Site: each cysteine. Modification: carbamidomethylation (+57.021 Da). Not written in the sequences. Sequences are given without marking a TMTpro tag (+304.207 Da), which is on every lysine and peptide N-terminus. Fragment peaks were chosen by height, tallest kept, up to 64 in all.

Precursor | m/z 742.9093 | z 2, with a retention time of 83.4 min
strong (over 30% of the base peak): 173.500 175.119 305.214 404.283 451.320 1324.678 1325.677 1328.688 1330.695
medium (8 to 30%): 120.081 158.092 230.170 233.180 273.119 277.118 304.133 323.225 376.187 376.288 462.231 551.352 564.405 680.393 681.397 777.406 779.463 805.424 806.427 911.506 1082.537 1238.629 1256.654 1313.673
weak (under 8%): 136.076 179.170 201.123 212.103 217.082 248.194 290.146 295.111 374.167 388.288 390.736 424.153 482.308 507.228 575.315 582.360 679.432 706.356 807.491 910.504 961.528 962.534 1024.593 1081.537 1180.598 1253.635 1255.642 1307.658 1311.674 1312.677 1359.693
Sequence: VFEVMLATDR
ID confidence: very strong
Alternative assignments: none in contention
Theoretical neutral mass: 1483.8029 Da
Share of listed intensity explained: 37%
Backbone bonds with an ion: 8 of 9
Source protein: Protein-L-isoaspartate(D-aspartate) O-methyltransferase (Pcmt1, P22062)
Protein positions: 28-37
Measured neutral mass: 1483.804 Da
Stretches of unproven order: A7-T8
Fragment ions: 175.119: y1, 290.146: y2, 462.231: y4, 575.315: y5, 706.356: y6, 805.424: y7, 1081.537: y9, 404.283: b1, 551.352: b2, 680.393: b3, 779.463: b4, 910.504: b5, 158.092: y1-NH3, 273.119: y2-NH3, 374.167: y3-NH3, 376.288: a1, 376.187: int FEV, 507.228: int FEVM, 120.081: imm F, 305.214: cleaved tag

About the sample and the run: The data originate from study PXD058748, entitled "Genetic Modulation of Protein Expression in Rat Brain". The specimen is from Rattus norvegicus. Recorded for this sample: material: whole brain. Cleavage enzyme: trypsin. Tandem mass spectra were obtained on Orbitrap Fusion by means of HCD fragmentation.